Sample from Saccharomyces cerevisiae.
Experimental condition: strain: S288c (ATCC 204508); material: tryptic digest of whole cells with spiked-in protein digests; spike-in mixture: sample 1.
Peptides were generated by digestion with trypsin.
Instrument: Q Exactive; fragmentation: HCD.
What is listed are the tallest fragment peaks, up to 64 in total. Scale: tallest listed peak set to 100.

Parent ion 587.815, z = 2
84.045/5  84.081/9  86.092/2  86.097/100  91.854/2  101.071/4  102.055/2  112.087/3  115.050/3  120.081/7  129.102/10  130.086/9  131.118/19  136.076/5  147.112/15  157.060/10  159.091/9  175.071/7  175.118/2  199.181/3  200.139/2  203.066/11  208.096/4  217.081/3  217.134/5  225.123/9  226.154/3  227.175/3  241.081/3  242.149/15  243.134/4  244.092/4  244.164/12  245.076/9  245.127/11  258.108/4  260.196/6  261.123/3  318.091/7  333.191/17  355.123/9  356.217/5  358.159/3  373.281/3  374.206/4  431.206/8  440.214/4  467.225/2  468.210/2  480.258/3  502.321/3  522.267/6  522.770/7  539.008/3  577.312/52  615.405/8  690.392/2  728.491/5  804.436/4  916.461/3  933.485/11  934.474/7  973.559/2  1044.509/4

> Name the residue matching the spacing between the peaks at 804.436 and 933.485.
Measured gap 129.049 versus residue mass 129.043: a match to glutamate (E).

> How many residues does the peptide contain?
It contains 9 residues.

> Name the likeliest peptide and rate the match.
IQENIPFWK, 99%

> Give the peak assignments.
84.045 [Imm-E-H2O]; 84.081 [Imm-K-NH3]; 86.097 [Imm-L/I]; 101.071 [Imm-Q]; 102.055 [Imm-E]; 120.081 [Imm-F]; 129.102 [y1-H2O]; 130.086 [y1-NH3]; 147.112 [y1]; 159.091 [Imm-W]; 217.134 [internal-PF-CO]; 225.123 [b2-NH3]; 242.149 [b2]; 244.092 [internal-EN]; 245.127 [internal-PF]; 258.108 [internal-QE]; 333.191 [y2]; 431.206 [internal-PFW]; 467.225 [b4-H2O]; 468.210 [b4-NH3]; 480.258 [y3]; 522.267 [y8-H2O²⁺]; 522.770 [y8-H2O²⁺ 13C]; 577.312 [y4]; 690.392 [y5]; 804.436 [y6]; 916.461 [y7-NH3]; 933.485 [y7]; 1044.509 [y8-NH3]

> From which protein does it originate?
Signal recognition particle subunit SRP72 (SRP72, P38688), residues 458 to 466.

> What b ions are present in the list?
b2.

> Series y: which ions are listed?
y1, y2, y3, y4, y5, y6 and y7.

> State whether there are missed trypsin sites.
None were missed.